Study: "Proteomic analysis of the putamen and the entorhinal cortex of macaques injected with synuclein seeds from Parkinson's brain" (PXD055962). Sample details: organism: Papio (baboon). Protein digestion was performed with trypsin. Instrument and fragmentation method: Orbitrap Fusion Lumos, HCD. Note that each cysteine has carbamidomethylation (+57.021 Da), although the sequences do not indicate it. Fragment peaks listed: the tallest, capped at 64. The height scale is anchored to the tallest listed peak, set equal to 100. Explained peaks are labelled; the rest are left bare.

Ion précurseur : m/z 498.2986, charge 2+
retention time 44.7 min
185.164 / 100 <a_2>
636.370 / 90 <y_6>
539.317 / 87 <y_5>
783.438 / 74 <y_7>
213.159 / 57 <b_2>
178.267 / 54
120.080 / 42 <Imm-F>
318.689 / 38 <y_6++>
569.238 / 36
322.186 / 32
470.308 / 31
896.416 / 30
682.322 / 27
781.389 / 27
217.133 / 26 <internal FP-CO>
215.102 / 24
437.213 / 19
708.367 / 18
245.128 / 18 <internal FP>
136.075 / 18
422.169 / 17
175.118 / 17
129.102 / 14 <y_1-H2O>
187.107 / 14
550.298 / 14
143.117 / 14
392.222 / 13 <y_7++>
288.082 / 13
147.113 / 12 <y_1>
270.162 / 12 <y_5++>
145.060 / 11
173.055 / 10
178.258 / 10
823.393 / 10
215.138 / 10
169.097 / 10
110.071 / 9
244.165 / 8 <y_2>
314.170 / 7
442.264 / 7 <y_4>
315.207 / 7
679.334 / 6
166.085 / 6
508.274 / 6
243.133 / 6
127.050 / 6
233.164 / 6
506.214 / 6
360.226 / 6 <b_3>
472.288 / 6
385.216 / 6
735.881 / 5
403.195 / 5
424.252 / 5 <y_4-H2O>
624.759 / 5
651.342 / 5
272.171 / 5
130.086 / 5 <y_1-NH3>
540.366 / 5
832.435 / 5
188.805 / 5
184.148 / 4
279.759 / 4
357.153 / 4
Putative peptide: VIFPPPTPK (prob. 0.99)
Mods: none
Chemical formula: C50H78N10O11
Calculated mass: 994.5852 Da
Mass error: -2.5 ppm
Matched intensity: 51%
Bond coverage: 6 of 8
Protein: NAD(P) transhydrogenase, mitochondrial (NNT, A0A096MVZ3)
Neutral mass: 994.583 Da
Residues whose order the peaks leave open: V1-I2, P6-T7